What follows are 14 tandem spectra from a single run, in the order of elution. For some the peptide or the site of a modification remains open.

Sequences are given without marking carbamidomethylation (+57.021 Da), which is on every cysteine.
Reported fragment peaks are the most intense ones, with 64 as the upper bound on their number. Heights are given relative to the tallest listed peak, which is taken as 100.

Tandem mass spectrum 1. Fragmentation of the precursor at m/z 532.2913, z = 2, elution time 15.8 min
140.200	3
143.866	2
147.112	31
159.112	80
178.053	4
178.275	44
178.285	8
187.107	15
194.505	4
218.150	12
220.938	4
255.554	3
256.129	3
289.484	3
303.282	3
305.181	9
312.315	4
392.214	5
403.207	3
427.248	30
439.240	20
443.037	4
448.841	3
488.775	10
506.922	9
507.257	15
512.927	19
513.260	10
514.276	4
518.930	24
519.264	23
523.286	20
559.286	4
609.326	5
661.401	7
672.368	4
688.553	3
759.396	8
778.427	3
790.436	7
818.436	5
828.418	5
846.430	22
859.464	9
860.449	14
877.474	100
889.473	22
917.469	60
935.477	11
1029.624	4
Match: SVSERLSSAK
How sure: high
Lower-ranked matches: none in contention
Precursor mass error: +1.0 ppm; Intensity explained: 65%; Taxon: Homo sapiens
Labelled peaks: y_1 147.11 | y_2 218.15 | y_3 305.18 | y_4 392.21 | y_6 661.40 | y_7 790.44 | y_8 877.47 | y_8++ 439.24 | y_9++ 488.78 | b_2 187.11 | b_5 559.29 | b_6 672.37 | b_7 759.40 | b_8 846.43 | b_9 917.47 | y_8-H2O 859.46 | y_8-NH3 860.45 | b_3-H2O 256.13 | b_8-H2O 828.42 | a_2 159.11 | a_8 818.44 | a_9 889.47 | parent-H2O++ 523.29

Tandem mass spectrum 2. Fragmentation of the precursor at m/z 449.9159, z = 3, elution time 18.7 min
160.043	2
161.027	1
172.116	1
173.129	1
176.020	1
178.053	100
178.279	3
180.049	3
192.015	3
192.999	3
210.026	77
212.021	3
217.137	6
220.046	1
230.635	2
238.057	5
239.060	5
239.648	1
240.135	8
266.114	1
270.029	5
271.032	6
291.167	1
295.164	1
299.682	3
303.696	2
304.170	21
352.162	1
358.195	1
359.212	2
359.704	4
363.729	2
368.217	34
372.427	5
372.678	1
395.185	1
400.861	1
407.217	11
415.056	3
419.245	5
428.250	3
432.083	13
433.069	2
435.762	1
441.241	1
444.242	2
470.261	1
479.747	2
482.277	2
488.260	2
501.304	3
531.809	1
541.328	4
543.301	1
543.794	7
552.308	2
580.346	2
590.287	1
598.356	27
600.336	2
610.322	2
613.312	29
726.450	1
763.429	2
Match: MLPRDERRFK
How sure: fairly high
Lower-ranked matches: none in contention
Precursor mass error: +1.3 ppm; Intensity explained: 20%
Labelled peaks: y_4++ 303.70 | y_5++ 368.22 | y_8++ 552.31 | b_5 613.31 | y_5-H2O++ 359.21 | y_5-NH3++ 359.70 | y_8-H2O++ 543.30 | y_8-NH3++ 543.79 | y_9-NH3++ 600.34 | a_2 217.14 | parent-NH3+++ 444.24

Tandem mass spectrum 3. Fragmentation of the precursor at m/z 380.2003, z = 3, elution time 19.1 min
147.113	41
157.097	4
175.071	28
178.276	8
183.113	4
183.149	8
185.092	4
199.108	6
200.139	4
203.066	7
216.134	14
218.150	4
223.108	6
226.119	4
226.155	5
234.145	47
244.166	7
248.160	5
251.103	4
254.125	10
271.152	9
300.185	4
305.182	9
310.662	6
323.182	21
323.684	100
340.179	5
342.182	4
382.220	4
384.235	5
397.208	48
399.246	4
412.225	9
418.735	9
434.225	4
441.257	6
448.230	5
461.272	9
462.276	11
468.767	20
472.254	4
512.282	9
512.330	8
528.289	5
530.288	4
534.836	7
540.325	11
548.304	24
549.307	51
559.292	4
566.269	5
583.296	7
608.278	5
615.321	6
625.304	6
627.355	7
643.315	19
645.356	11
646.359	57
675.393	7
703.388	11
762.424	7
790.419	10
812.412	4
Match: DSLRNGVYSK
How sure: high
Lower-ranked matches: none in contention
Precursor mass error: +1.1 ppm; Intensity explained: 34%; Taxon: Homo sapiens
Labelled peaks: y_1 147.11 | y_2 234.15 | y_3 397.21 | y_3++ 199.11 | y_7++ 412.23 | y_8++ 468.77 | y_9++ 512.28 | b_2 203.07 | b_4 472.25 | b_6 643.32 | y_2-H2O 216.13 | b_6-H2O 625.30 | a_2 175.07 | a_6 615.32 | int LRN 384.24 | int LRNG 441.26

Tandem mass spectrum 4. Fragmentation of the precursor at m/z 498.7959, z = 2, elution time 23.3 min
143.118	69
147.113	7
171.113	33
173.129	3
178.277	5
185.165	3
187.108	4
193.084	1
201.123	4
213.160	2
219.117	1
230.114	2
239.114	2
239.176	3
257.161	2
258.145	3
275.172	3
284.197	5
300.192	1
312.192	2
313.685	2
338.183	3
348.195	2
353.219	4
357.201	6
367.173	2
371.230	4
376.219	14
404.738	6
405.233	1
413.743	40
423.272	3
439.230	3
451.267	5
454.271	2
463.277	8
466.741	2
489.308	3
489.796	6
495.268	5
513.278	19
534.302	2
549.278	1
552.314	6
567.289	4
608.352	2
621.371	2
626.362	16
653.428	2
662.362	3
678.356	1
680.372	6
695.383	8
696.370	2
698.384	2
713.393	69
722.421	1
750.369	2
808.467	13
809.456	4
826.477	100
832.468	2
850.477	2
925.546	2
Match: AVLSLHTQK
How sure: high
Lower-ranked matches: none in contention
Precursor mass error: +0.9 ppm; Intensity explained: 91%
Labelled peaks: y_1 147.11 | y_2 275.17 | y_3 376.22 | y_4 513.28 | y_5 626.36 | y_5++ 313.69 | y_6 713.39 | y_6++ 357.20 | y_7 826.48 | y_7++ 413.74 | y_8 925.55 | y_8++ 463.28 | b_2 171.11 | b_3 284.20 | b_4 371.23 | b_6 621.37 | b_7 722.42 | b_8 850.48 | y_2-H2O 257.16 | y_2-NH3 258.15 | y_4-H2O 495.27 | y_5-H2O 608.35 | y_6-H2O 695.38 | y_6-NH3 696.37 | y_6-H2O++ 348.20 | y_7-H2O 808.47 | y_7-NH3 809.46 | y_7-H2O++ 404.74 | y_7-NH3++ 405.23 | y_8-H2O++ 454.27 | b_4-H2O 353.22 | b_8-H2O 832.47 | a_2 143.12 | parent-H2O++ 489.80 | int LS-CO 173.13 | int VL-CO 185.17 | int LS 201.12 | int VL 213.16 | int TQ 230.11 | int HT 239.11 | int VLS 300.19 | int SLH 338.18 | int HTQ 367.17 | int SLHT 439.23 | int LSLH 451.27

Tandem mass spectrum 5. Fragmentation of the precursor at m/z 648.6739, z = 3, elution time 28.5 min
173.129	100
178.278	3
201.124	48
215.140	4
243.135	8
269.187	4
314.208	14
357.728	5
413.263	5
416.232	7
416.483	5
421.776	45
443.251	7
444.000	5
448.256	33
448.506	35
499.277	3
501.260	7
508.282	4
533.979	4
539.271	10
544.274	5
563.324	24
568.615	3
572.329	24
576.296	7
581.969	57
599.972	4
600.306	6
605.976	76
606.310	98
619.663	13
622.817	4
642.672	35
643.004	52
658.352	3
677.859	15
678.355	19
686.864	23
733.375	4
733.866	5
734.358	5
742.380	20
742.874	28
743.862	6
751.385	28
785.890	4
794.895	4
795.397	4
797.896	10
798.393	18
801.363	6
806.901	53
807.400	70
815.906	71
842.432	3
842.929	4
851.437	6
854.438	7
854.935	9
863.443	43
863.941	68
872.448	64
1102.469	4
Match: SLIEEGGDWDRRNRLK
How sure: fairly high
Lower-ranked matches: none in contention
Precursor mass error: +1.3 ppm; Intensity explained: 70%
Labelled peaks: y_6++ 421.78 | y_8++ 572.33 | y_10++ 658.35 | y_11++ 686.86 | y_12++ 751.39 | y_13++ 815.91 | y_13+++ 544.27 | y_14++ 872.45 | y_14+++ 581.97 | y_15+++ 619.66 | b_2 201.12 | b_3 314.21 | b_4 443.25 | b_8 801.36 | b_10 1102.47 | y_6-NH3++ 413.26 | y_8-H2O++ 563.32 | y_11-H2O++ 677.86 | y_11-NH3++ 678.36 | y_12-H2O++ 742.38 | y_12-NH3++ 742.87 | y_13-H2O++ 806.90 | y_13-NH3++ 807.40 | y_14-H2O++ 863.44 | y_14-NH3++ 863.94 | a_2 173.13 | parent-H2O+++ 642.67 | parent-NH3+++ 643.00 | int IE-CO 215.14 | int IE 243.14

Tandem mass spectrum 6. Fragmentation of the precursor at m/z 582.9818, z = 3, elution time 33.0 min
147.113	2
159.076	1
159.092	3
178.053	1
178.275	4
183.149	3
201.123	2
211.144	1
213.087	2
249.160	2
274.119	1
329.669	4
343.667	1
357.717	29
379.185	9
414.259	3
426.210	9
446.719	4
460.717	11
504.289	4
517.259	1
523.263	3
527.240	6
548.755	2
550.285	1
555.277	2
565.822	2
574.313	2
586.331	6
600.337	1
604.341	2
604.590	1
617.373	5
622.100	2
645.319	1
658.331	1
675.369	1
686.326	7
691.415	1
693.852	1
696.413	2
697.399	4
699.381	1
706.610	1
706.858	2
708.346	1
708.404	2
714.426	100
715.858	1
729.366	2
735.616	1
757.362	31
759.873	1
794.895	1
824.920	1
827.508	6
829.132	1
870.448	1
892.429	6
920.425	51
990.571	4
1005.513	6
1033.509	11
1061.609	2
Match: GRPDPYAYIPLNRSK
How sure: high
Lower-ranked matches: none in contention
Precursor mass error: +1.3 ppm; Intensity explained: 82%; Taxon: Homo sapiens
Labelled peaks: y_1 147.11 | y_4 504.29 | y_5 617.37 | y_6 714.43 | y_6++ 357.72 | y_7 827.51 | y_7++ 414.26 | y_8 990.57 | y_9 1061.61 | b_4 426.21 | b_5 523.26 | b_6 686.33 | b_6++ 343.67 | b_7 757.36 | b_7++ 379.19 | b_8 920.43 | b_8++ 460.72 | b_9 1033.51 | b_9++ 517.26 | y_6-H2O 696.41 | y_6-NH3 697.40 | a_6 658.33 | a_7 729.37 | a_8 892.43 | a_9 1005.51 | int IP-CO 183.15 | int IP 211.14 | int PD 213.09

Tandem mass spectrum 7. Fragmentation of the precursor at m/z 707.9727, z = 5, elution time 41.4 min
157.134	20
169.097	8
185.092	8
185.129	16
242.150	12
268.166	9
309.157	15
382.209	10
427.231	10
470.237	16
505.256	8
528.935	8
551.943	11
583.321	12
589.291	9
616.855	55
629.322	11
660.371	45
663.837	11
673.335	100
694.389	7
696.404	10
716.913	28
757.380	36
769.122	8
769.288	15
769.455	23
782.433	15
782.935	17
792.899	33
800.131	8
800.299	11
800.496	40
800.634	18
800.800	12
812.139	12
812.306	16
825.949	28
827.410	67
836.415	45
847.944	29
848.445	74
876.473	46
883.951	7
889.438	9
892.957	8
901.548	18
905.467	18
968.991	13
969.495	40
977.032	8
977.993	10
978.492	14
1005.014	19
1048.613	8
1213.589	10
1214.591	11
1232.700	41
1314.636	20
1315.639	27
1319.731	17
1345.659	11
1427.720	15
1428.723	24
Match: SPAPVHRGNSSSPAPAASITSMLSPSFTPTSVIRK
How sure: fairly high
Lower-ranked matches: none in contention
Precursor mass error: +0.5 ppm; Intensity explained: 56%; Taxon: Homo sapiens
Labelled peaks: y_7 800.50 | y_8 901.55 | y_9 1048.61 | y_11 1232.70 | y_11++ 616.86 | y_12 1319.73 | y_12++ 660.37 | y_13++ 716.91 | y_14++ 782.43 | y_15++ 825.95 | y_16++ 876.47 | b_2 185.09 | b_12++ 589.29 | b_14 1345.66 | b_14++ 673.34 | b_16++ 757.38 | b_16+++ 505.26 | b_17++ 792.90 | b_17+++ 528.94 | b_18++ 836.42 | b_19++ 892.96 | b_20+++ 629.32 | b_18-H2O++ 827.41 | b_19-H2O++ 883.95 | b_21-H2O++ 977.99 | b_21-NH3++ 978.49 | int PA 169.10 | int APV 268.17 | y_14++ iso1 782.94

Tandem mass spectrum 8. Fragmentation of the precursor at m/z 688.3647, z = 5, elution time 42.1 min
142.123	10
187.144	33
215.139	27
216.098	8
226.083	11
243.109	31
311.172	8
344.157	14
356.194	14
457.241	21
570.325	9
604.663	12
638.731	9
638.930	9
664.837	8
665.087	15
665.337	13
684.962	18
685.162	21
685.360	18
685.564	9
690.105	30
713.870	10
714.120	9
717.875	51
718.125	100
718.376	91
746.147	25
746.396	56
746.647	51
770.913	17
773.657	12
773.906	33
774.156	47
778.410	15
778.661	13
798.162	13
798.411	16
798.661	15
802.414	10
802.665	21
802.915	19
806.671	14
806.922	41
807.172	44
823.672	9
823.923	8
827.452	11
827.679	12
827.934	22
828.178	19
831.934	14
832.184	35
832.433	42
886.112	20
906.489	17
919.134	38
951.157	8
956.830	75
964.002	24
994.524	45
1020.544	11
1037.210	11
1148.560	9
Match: ITNQILVDRCGQLDSALHEATSRVRTLENK
How sure: fairly high
Lower-ranked matches: none in contention
Precursor mass error: +0.8 ppm; Intensity explained: 32%; Taxon: Homo sapiens
Labelled peaks: y_13++ 770.91 | y_14++ 827.45 | y_16++ 906.49 | y_16+++ 604.66 | y_17++ 964.00 | y_18++ 1020.54 | y_23+++ 886.11 | y_24+++ 919.13 | y_25+++ 956.83 | y_26+++ 994.52 | y_27+++ 1037.21 | b_2 215.14 | b_4 457.24 | b_5 570.33 | b_3-H2O 311.17 | a_2 187.14 | parent-NH3^5 684.96 | int TNQ 344.16 | int NQI 356.19 | parent-NH3^5 iso1 685.16 | parent-NH3^5 iso2 685.36 | parent-NH3^5 iso3 685.56

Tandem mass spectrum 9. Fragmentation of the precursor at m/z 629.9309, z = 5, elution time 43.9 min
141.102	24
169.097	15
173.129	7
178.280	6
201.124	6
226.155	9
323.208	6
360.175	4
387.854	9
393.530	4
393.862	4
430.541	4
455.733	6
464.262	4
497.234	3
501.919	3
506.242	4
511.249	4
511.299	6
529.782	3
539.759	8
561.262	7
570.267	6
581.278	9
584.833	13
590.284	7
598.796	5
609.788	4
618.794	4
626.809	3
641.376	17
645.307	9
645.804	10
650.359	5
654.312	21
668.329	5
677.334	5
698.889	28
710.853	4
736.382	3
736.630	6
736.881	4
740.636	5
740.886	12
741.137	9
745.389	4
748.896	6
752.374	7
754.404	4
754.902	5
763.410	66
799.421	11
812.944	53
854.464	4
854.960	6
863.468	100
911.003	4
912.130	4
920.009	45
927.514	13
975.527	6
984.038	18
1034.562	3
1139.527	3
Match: APPKPCAGNQGTQITVEDLFYNIATRRK
How sure: fairly high
Lower-ranked matches: none in contention
Precursor mass error: +1.4 ppm; Intensity explained: 75%; Taxon: Homo sapiens
Labelled peaks: y_8++ 511.30 | y_9++ 584.83 | y_10++ 641.38 | y_11++ 698.89 | y_12++ 763.41 | y_13++ 812.94 | y_14++ 863.47 | y_15++ 920.01 | y_16++ 984.04 | y_17++ 1034.56 | b_2 169.10 | b_10++ 511.25 | b_11++ 539.76 | b_12++ 590.28 | b_13++ 654.31 | b_14++ 710.85 | y_12-H2O++ 754.40 | y_12-NH3++ 754.90 | y_14-H2O++ 854.46 | y_14-NH3++ 854.96 | y_15-H2O++ 911.00 | y_16-NH3++ 975.53 | b_12-H2O++ 581.28 | b_13-H2O++ 645.31 | b_13-NH3++ 645.80 | b_15-H2O++ 752.37 | a_2 141.10 | int TV-CO 173.13 | int TV 201.12 | int PK 226.16 | int PPK 323.21

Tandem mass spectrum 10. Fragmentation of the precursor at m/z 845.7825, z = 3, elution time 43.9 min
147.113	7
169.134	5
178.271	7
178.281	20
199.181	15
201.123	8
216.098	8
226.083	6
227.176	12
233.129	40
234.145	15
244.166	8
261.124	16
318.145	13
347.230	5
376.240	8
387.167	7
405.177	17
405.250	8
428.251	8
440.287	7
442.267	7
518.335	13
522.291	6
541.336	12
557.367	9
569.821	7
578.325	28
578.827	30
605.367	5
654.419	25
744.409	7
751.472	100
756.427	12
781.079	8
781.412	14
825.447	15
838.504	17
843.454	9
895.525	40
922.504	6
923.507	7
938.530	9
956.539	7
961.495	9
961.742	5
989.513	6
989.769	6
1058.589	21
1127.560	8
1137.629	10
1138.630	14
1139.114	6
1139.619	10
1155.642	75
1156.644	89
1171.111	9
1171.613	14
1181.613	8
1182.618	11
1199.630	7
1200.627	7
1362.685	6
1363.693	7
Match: LLSQVSGASLSSSYPYGSPPPLISK
How sure: high
Lower-ranked matches: none in contention
Precursor mass error: -0.5 ppm; Intensity explained: 79%
Labelled peaks: y_1 147.11 | y_2 234.15 | y_3 347.23 | y_5 557.37 | y_6 654.42 | y_7 751.47 | y_7++ 376.24 | y_8 838.50 | y_9 895.53 | y_10 1058.59 | y_11 1155.64 | y_11++ 578.33 | b_2 227.18 | b_4 442.27 | b_5 541.34 | b_8 756.43 | b_9 843.45 | b_10 956.54 | y_11-H2O 1137.63 | b_9-H2O 825.45 | b_10-H2O 938.53 | b_13-H2O 1199.63 | b_14-H2O 1362.69 | a_2 199.18 | int LS 201.12 | int SQ 216.10 | int YP-CO 233.13 | int YP 261.12 | int PYG 318.15 | int PYGS 405.18 | int PPPL 405.25 | int LSQV 428.25 | int PPPLI 518.34 | int PPPLIS 605.37 | y_11++ iso1 578.83 | y_11-H2O iso1 1138.63 | y_11 iso1 1156.64 | b_13-H2O iso1 1200.63 | b_14-H2O iso1 1363.69

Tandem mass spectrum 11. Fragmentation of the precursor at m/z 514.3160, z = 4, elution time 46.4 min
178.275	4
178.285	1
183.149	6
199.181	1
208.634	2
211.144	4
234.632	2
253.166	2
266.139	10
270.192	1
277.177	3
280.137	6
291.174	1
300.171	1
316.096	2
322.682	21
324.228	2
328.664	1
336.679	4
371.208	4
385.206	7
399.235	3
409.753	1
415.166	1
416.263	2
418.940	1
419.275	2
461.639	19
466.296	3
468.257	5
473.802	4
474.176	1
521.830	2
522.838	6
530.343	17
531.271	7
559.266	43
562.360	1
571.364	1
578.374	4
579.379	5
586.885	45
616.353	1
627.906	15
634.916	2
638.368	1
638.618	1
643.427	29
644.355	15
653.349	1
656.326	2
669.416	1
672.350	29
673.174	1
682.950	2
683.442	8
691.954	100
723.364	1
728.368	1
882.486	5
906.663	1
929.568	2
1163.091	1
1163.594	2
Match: LRECLPLIIFLRNRLK
How sure: high
Lower-ranked matches: none in contention
Precursor mass error: +0.1 ppm; Intensity explained: 76%; Taxon: Homo sapiens
Labelled peaks: y_4 530.34 | y_7++ 473.80 | y_9++ 586.89 | y_10++ 643.43 | y_11++ 691.95 | y_11+++ 461.64 | b_2 270.19 | b_3 399.24 | b_4 559.27 | b_4++ 280.14 | b_5 672.35 | b_5++ 336.68 | b_6++ 385.21 | b_7 882.49 | y_5-NH3 669.42 | y_7-NH3 929.57 | y_8-NH3++ 521.83 | y_9-NH3++ 578.37 | y_10-NH3++ 634.92 | y_11-NH3++ 683.44 | b_2-NH3 253.17 | a_4 531.27 | a_5 644.36 | int LP-CO 183.15 | int LP 211.14 | int LPL 324.23

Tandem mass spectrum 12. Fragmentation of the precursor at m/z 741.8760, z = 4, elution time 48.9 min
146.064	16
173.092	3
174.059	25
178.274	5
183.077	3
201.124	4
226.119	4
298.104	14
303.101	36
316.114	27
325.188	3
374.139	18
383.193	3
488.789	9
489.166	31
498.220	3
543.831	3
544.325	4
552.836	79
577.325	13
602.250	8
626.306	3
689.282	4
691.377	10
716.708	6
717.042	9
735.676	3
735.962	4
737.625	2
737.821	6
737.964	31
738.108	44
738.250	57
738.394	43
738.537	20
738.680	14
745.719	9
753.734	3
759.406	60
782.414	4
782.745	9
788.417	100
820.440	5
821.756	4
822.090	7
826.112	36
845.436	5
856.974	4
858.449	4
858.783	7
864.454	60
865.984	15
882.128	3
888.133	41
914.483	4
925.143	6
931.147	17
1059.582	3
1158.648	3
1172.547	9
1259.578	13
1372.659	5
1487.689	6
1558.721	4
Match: [Acetyl]-MEADLSGFNIDAPRWDQRTFLGRVK
How sure: fairly high
Lower-ranked matches: none in contention
Precursor mass error: +1.2 ppm; Intensity explained: 61%; Taxon: Homo sapiens
Labelled peaks: y_9++ 552.84 | y_14+++ 577.33 | y_17+++ 691.38 | y_19+++ 759.41 | y_20+++ 788.42 | y_21+++ 826.11 | y_22+++ 864.45 | y_23+++ 888.13 | y_24+++ 931.15 | b_1 174.06 | b_2 303.10 | b_3 374.14 | b_4 489.17 | b_5 602.25 | b_6 689.28 | y_9-H2O++ 543.83 | y_9-NH3++ 544.33 | y_14-NH3++ 856.97 | y_15-NH3++ 914.48 | a_1 146.06 | parent-NH3++++ 737.63 | int LS 201.12 | int EAD-H2O 298.10 | int EAD 316.11

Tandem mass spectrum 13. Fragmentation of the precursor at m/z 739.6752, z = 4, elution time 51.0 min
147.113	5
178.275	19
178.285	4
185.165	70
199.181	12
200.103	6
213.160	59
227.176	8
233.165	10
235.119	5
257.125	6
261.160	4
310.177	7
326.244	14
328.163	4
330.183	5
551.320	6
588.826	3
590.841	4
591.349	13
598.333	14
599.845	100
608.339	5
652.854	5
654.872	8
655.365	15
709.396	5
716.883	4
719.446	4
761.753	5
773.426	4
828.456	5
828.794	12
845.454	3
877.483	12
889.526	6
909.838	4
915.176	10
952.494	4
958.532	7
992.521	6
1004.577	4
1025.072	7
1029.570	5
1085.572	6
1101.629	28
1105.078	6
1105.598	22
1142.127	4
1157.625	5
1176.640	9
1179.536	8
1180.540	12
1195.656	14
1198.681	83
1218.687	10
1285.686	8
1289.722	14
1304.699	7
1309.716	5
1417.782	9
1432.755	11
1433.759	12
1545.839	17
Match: VLLFSLPHPEALLAQQPPDAVKPAIYK
How sure: fairly high
Lower-ranked matches: none in contention
Precursor mass error: +2.8 ppm; Intensity explained: 67%; Taxon: Homo sapiens
Labelled peaks: y_1 147.11 | y_2 310.18 | y_5 591.35 | y_6 719.45 | y_10 1101.63 | y_10++ 551.32 | y_11 1198.68 | y_11++ 599.85 | y_19++ 1025.07 | y_21++ 1142.13 | y_21+++ 761.75 | y_23+++ 828.46 | y_24+++ 877.48 | y_25+++ 915.18 | b_2 213.16 | b_3 326.24 | y_11-H2O++ 590.84 | y_12-NH3 1309.72 | y_12-H2O++ 654.87 | y_12-NH3++ 655.37 | b_8-H2O 889.53 | a_2 185.17 | int LL-CO 199.18 | int AQ 200.10 | int LL 227.18 | int LF-CO 233.17 | int PH 235.12 | int QQ 257.13 | int LF 261.16 | int AQQ 328.16 | int PPDAVK 608.34 | y_23+++ iso1 828.79

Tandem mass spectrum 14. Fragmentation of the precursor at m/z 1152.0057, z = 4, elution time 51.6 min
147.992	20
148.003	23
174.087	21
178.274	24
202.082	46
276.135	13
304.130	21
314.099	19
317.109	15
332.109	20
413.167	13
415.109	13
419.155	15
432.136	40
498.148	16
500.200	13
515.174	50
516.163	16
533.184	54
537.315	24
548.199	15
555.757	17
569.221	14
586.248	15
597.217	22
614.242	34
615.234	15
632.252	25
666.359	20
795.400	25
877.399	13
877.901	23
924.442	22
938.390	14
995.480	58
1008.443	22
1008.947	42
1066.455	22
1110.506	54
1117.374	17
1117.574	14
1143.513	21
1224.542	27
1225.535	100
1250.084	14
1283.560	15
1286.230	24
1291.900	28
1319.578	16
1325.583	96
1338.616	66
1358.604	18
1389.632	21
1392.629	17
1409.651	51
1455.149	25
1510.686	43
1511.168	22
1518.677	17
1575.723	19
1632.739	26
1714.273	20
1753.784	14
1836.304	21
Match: NSDDTVTWDEYNIQM[Oxidation]YDRVIDFDENTALDDAEEESFRK
How sure: medium
Lower-ranked matches: NSDDTVTW[Oxidation]DEYNIQMYDRVIDFDENTALDDAEEESFRK, very low
The peaks do not settle the modification site.
Taxon: Homo sapiens
Labelled peaks (top candidate): y_4 537.32 | y_5 666.36 | y_6 795.40 | y_7 924.44 | y_8 995.48 | y_9 1110.51 | y_9++ 555.76 | y_10 1225.54 | y_11 1338.62 | y_12 1409.65 | y_15 1753.78 | y_15++ 877.40 | y_17++ 1008.44 | y_21++ 1250.08 | b_2 202.08 | b_3 317.11 | b_4 432.14 | b_5 533.18 | b_6 632.25 | y_12-NH3 1392.63 | b_4-NH3 415.11 | b_5-H2O 515.17 | b_6-H2O 614.24 | a_2 174.09 | int DDT-H2O 314.10 | int DDT 332.11 | y_15++ iso1 877.90 | y_17++ iso1 1008.95

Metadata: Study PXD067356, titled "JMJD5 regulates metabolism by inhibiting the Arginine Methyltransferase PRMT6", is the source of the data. Species in the dataset: Homo sapiens and Mus musculus. Experimental condition: genotype: JMJD5 wild type. Cleaved with trypsin. Fragment spectra were generated by HCD and measured on Orbitrap Fusion Lumos.